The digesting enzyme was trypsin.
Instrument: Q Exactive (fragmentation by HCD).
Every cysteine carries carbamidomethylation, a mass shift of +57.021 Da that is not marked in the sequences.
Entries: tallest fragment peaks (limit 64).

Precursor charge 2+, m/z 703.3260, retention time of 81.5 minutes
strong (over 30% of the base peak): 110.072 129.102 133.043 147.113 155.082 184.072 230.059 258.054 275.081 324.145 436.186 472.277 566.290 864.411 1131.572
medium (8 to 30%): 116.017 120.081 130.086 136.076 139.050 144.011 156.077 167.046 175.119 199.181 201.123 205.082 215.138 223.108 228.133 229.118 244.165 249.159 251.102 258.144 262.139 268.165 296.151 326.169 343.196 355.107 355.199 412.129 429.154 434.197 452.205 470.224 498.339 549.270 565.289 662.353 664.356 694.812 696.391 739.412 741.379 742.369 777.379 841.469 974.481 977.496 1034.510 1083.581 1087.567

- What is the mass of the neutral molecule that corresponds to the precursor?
  From (m/z − 1.00728) × 2 we get 1404.637 Da.

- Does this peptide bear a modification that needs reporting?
  Nope.

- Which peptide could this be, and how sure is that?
  CNPGLSDLICEK
P(correct): 0.99

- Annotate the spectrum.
  y1 147.113; y3 436.186; y4 549.270; y5 662.353; y6 777.379; y7 864.411; y8 977.496; y9 1034.510; y10 1131.572; y10²⁺ 566.290; b2 275.081; b4 429.154; y1-H2O 129.102; y1-NH3 130.086; y2-H2O 258.144; b2-NH3 258.054; b3-NH3 355.107; b4-NH3 412.129; a1 133.043; prec-NH3²⁺ 694.812; internal PG 155.082; internal LS 201.123; internal DL 229.118; internal PGL 268.165; internal PGLS 355.199; internal PGLSD 470.224

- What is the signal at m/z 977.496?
  Ion y8 is the peak at m/z 977.496: the last 8 residues (LSDLICEK), charge 1+.